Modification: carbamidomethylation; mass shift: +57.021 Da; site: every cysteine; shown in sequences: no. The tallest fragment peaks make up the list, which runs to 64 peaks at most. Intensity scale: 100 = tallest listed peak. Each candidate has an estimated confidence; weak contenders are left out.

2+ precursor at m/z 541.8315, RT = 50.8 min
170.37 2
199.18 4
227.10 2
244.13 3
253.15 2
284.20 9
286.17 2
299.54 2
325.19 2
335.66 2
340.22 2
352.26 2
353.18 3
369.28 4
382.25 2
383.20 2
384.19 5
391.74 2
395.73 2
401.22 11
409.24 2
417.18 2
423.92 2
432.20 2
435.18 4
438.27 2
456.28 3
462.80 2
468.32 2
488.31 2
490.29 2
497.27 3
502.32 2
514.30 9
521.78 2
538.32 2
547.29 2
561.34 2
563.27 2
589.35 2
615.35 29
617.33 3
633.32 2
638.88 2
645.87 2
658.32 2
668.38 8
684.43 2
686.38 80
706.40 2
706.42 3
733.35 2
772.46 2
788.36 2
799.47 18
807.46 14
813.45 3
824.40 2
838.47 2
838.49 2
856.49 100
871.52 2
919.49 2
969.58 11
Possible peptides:
#1 LLGLATLPER	0.99
Mass error: -1.0 ppm
Explained intensity: 72%
From protein: Glucagon receptor (GCGR, P47871)
Observed mass: 1081.648 Da
Fragment matches: 401.22 -> y3+, 514.30 -> y4+, 615.35 -> y5+, 686.38 -> y6+, 799.47 -> y7+, 856.49 -> y8+, 969.58 -> y9+, 284.20 -> b3+, 468.32 -> b5+, 383.20 -> y3-H2O+, 384.19 -> y3-NH3+, 497.27 -> y4-NH3+, 668.38 -> y6-H2O+, 838.47 -> y8-H2O+, 199.18 -> a2+

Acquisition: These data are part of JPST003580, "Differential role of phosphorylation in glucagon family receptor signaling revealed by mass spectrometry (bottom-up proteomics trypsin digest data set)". The origin of the sample is Homo sapiens. Conditions of this sample: strain: FreeStyle 293-F; material: cells; treatment: vehicle (DMSO); time: 10 min. The proteins were cleaved with trypsin.